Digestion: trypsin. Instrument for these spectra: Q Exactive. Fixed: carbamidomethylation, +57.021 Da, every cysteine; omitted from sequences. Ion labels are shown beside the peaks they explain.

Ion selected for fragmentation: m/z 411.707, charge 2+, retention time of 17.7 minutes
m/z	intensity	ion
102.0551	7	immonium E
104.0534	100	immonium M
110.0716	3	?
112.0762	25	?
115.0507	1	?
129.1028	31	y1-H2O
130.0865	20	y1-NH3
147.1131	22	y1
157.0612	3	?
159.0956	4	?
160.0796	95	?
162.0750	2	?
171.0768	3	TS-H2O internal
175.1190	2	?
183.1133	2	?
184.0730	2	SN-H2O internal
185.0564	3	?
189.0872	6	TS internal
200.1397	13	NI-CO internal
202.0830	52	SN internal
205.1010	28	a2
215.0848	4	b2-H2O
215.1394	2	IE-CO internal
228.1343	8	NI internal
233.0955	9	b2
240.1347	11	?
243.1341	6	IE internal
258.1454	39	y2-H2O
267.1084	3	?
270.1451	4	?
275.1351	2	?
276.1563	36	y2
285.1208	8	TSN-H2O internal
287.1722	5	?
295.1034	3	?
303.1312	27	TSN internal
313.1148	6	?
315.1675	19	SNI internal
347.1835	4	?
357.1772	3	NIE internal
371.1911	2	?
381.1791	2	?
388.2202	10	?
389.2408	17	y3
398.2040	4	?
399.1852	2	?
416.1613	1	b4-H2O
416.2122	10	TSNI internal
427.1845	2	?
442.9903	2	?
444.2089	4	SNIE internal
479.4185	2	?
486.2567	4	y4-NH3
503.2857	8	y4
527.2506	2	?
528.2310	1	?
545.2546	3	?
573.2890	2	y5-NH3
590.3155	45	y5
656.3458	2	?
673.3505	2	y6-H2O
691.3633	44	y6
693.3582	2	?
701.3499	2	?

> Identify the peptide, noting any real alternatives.
MTSNIEK
Posterior probability: 0.99
Other possibilities: nothing close

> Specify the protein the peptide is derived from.
ABC transporter substrate-binding protein (HMPREF9195_00398, A0AA87TH68, Treponema medium), residues 313 to 319.

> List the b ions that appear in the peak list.
b2.